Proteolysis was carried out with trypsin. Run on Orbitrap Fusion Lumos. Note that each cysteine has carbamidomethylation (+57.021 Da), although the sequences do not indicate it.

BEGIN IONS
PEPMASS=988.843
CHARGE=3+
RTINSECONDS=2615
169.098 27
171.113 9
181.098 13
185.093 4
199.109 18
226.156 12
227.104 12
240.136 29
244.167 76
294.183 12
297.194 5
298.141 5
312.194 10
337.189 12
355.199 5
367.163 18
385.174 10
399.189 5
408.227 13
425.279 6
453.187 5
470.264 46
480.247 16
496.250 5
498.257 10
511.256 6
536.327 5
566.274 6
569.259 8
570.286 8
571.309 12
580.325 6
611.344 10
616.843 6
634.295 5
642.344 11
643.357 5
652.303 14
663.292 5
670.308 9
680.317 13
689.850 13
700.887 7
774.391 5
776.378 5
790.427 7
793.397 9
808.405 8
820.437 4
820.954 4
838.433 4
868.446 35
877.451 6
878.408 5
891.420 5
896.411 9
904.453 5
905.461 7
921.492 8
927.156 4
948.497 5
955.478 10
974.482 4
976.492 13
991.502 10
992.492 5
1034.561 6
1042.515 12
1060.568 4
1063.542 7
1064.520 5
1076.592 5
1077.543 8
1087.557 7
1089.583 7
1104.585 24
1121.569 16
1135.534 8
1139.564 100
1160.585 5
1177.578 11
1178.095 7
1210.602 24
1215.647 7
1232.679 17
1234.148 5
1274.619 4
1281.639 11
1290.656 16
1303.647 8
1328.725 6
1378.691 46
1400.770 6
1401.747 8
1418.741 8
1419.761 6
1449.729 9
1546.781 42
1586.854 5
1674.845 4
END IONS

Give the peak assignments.
169.098 internal-PA; 171.113 internal-PT-CO; 181.098 internal-PT-H2O; 185.093 internal-PS; 199.109 internal-PT; 226.156 y2-H2O; 227.104 internal-PE; 240.136 internal-APA; 244.167 y2; 294.183 internal-PTL-H2O; 297.194 internal-KPA; 298.141 internal-PEA; 312.194 internal-PTL; 337.189 internal-PAPA; 355.199 y3-H2O; 367.163 b4-H2O; 385.174 b4; 399.189 internal-PEAT; 408.227 internal-PAPAA; 425.279 internal-PTLL; 453.187 internal-NNHS; 470.264 y4; 480.247 b5-H2O; 498.257 b5; 511.256 internal-PAAPSS; 569.259 internal-PSSPEA; 570.286 y11(2+); 571.309 y5; 611.344 b6; 642.344 y6; 689.850 y14(2+); 868.446 y8; 948.497 a9; 955.478 y9; 976.492 b9; 1042.515 y10; 1139.564 y11; 1210.602 y12; 1234.148 y24(2+); 1281.639 y13; 1290.656 b12; 1378.691 y14; 1418.741 b13; 1449.729 y15; 1546.781 y16

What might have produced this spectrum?
ADPTLLNNHSNLKPAPAAPSSPEATPEPK 0.99